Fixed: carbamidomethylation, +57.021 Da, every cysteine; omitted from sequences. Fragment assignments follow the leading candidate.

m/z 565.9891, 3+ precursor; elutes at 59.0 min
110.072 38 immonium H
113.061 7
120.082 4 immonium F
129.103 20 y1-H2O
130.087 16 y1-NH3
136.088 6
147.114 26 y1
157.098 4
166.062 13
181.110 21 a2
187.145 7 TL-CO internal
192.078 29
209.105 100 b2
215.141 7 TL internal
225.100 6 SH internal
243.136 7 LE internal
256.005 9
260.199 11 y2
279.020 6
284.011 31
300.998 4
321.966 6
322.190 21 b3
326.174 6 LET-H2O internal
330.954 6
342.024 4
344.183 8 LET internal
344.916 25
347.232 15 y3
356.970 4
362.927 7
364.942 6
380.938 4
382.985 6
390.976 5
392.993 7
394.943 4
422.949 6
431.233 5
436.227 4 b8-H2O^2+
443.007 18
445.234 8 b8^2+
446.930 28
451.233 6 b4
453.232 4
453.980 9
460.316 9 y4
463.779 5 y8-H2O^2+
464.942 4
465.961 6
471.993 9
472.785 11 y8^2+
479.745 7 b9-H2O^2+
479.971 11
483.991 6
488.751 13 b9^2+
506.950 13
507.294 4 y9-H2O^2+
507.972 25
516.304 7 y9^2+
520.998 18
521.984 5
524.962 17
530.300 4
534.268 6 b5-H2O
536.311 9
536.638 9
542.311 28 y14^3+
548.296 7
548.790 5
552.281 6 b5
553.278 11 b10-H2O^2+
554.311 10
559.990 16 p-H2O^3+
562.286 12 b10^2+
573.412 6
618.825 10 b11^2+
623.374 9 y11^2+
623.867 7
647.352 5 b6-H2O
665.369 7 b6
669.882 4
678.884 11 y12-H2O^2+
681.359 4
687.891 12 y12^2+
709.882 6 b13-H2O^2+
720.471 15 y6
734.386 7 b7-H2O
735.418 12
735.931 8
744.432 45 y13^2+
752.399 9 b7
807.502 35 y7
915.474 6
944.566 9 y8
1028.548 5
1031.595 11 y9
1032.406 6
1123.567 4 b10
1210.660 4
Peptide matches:
- AHLETLSHSFILSLK, 0.99
Calculated mass: 1694.9356 Da; Share of listed intensity explained: 58%; Neutral mass: 1694.945 Da

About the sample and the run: The specimen is from Homo sapiens. Fragmentation was carried out by HCD.